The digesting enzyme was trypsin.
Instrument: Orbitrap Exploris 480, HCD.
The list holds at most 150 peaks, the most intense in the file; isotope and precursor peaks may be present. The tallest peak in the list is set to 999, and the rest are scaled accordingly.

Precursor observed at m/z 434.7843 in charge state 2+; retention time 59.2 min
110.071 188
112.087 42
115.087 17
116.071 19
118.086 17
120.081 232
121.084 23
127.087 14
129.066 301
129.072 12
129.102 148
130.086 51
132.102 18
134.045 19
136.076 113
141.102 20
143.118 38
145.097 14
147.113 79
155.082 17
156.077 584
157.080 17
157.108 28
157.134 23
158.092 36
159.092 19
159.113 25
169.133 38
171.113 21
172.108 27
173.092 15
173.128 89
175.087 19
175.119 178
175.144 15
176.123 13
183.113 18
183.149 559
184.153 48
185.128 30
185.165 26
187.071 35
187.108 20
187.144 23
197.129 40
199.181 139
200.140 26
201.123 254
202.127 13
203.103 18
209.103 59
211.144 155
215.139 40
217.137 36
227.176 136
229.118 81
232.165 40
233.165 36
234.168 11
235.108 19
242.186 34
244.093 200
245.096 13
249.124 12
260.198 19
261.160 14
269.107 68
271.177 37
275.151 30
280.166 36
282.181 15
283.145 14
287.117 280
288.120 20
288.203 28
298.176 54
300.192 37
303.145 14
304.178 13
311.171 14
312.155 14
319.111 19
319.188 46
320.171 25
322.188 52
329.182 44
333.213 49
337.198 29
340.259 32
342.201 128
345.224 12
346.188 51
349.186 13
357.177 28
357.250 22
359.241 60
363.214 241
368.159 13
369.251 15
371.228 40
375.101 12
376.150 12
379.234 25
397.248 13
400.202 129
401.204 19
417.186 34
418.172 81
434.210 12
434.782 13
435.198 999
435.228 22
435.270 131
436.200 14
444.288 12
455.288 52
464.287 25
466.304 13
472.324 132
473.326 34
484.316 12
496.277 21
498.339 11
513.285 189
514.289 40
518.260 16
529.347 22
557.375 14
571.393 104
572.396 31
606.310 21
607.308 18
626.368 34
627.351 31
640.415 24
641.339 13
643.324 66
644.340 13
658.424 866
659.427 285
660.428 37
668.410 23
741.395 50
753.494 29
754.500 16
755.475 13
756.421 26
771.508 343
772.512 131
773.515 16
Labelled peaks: y1 +R = 175.12, y2 +L = 288.20, y3 +A = 359.24, y4 +I = 472.32, y5 +V = 571.39, y6 +S = 658.42, y7 +L = 771.51, b2 +PL = 211.14, b3 +S = 298.18, b4 +V = 397.25, y1-H2O = 157.11, y1-NH3 = 158.09, y2-NH3 = 271.18, y6-H2O = 640.42, y7-H2O = 753.49, b3-H2O = 280.17, b4-H2O = 379.23, a2 = 183.15, a4 = 369.25, p^2 = 434.78, int LSV-H2O = 282.18, int LSV = 300.19, int SVIA = 371.23, imm(R-NH3) = 112.09, y1+i = 176.12, a2+i = 184.15, y4+i = 473.33, y5+i = 572.40, y6+i = 659.43, y6+2i = 660.43, y7-H2O+i = 754.50, y7+i = 772.51, y7+2i = 773.52
Candidates, best first:
  PLSVIALR (99%)
Molecular formula: C40H73N11O10
Calculated monoisotopic mass: 867.5542 Da
Precursor error: -0.2 ppm
Share of listed intensity explained: 33%
Measured neutral mass: 867.554 Da
Order not shown by the fragments: none